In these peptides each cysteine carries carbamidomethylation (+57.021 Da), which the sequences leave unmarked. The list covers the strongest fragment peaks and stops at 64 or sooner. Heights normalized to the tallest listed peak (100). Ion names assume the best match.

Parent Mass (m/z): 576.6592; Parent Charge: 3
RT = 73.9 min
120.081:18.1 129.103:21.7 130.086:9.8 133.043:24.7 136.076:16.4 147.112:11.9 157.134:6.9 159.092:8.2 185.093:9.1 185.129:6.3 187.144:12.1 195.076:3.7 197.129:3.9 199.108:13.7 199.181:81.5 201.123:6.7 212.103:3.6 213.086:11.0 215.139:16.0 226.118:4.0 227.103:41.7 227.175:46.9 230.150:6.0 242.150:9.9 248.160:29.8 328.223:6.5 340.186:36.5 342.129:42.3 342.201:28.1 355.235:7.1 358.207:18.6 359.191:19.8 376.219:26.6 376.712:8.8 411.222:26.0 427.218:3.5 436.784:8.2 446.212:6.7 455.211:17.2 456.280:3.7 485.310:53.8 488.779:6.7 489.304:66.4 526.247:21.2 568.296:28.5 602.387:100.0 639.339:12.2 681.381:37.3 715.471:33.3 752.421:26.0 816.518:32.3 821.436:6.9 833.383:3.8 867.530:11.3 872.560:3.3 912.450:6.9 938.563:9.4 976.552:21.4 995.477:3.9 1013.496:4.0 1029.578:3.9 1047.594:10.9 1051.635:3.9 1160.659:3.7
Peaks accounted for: 147.11 [y1] | 248.16 [y2] | 376.22 [y3] | 489.30 [y4] | 602.39 [y5] | 715.47 [y6] | 816.52 [y7] | 976.55 [y8] | 488.78 [y8++] | 1047.59 [y9] | 227.18 [b2] | 342.20 [b3] | 568.30 [b5] | 681.38 [b6] | 752.42 [b7] | 912.45 [b8] | 1013.50 [b9] | 129.10 [y1-H2O] | 130.09 [y1-NH3] | 230.15 [y2-H2O] | 358.21 [y3-H2O] | 359.19 [y3-NH3] | 1029.58 [y9-H2O] | 199.18 [a2] | 157.13 [LA-CO internal] | 185.09 [DP-CO internal] | 185.13 [LA internal] | 187.14 [TI-CO internal] | 197.13 [TI-H2O internal] | 199.11 [PE-CO internal] | 213.09 [DP internal] | 215.14 [TI internal] | 227.10 [PE internal] | 242.15 [LQ internal] | 328.22 [TIL internal] | 340.19 [PEL internal] | 342.13 [DPE internal] | 355.24 [LLQ internal] | 411.22 [PELA internal] | 455.21 [LDPE internal] | 456.28 [LLQT internal] | 133.04 [immonium C(cam)]
Best hit: ILDPELACTILLQTK
Estimated confidence: 0.99
PTMs: only the fixed ones; Formula: C77H134N18O24S; Theoretical neutral mass: 1726.9539 Da; Precursor error: +1.1 ppm; Cleavages seen: 12 of 14; Source protein: Saposin B-type domain-containing protein (PSYICH_LOCUS11030, A0A9P0D3A0); Taxon: Psylliodes chrysocephalus; Neutral mass: 1726.956 Da

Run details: The sample derives from Psylliodes chrysocephalus. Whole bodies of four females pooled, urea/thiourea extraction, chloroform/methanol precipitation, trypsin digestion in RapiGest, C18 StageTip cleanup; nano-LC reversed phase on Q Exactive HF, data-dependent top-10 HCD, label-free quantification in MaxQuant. Sample conditions: material: whole body, adult females (pool of 4). Digestion of the proteins employed trypsin. Fragmentation type: HCD.